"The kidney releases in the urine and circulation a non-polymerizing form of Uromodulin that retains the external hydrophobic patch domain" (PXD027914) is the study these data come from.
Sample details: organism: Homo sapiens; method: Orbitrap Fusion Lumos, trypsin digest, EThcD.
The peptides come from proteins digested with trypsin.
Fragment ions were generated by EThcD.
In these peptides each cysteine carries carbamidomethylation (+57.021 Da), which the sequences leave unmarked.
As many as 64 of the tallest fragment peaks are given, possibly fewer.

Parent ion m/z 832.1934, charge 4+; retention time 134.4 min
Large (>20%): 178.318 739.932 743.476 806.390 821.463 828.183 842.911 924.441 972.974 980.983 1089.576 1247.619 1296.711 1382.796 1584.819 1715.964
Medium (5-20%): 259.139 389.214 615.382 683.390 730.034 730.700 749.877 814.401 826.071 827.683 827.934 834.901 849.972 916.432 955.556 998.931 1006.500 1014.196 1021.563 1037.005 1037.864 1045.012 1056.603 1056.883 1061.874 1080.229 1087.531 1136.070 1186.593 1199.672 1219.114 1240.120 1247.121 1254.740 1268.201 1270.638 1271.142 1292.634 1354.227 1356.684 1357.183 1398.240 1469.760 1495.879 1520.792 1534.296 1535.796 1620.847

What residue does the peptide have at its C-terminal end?
R, arginine.

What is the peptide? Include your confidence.
AAGATLLKDPTVVQLYGEPVLLMHGDSLCTR
Certainty: 0.90

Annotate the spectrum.
259.14 -> y2-NH3, 389.21 -> c5, 615.38 -> c7, 683.39 -> b14(2+), 730.03 -> y19(3+), 739.93 -> b15(2+), 743.48 -> c8, 749.88 -> y13(2+), 806.39 -> z14(2+), 814.40 -> y14(2+), 821.46 -> b16(2+), 827.68 -> parent-H2O(4+), 827.93 -> parent-NH3(4+), 828.18 -> parent-NH3(4+) isotope, 834.90 -> z15(2+), 842.91 -> y15(2+), 849.97 -> b17(2+), 916.43 -> z16(2+), 924.44 -> y16(2+), 955.56 -> c10, 972.97 -> z17(2+), 980.98 -> y17(2+), 1021.56 -> b11-H2O, 1037.01 -> z18(2+), 1045.01 -> y18(2+), 1056.60 -> c11, 1056.88 -> c30(3+), 1080.23 -> z30(3+), 1136.07 -> z20(2+), 1186.59 -> z21(2+), 1199.67 -> c23(2+), 1254.74 -> c13, 1268.20 -> c24(2+), 1292.63 -> z23(2+), 1296.71 -> c25(2+), 1354.23 -> c26(2+), 1356.68 -> z24(2+), 1357.18 -> z24(2+) isotope, 1382.80 -> c14, 1469.76 -> z26(2+), 1495.88 -> c15, 1534.30 -> c29(2+), 1584.82 -> c30(2+), 1715.96 -> c17

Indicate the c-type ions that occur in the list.
c5, c7, c8, c10, c11, c13, c14, c15, c17, c23, c24, c25, c26, c29 and c30.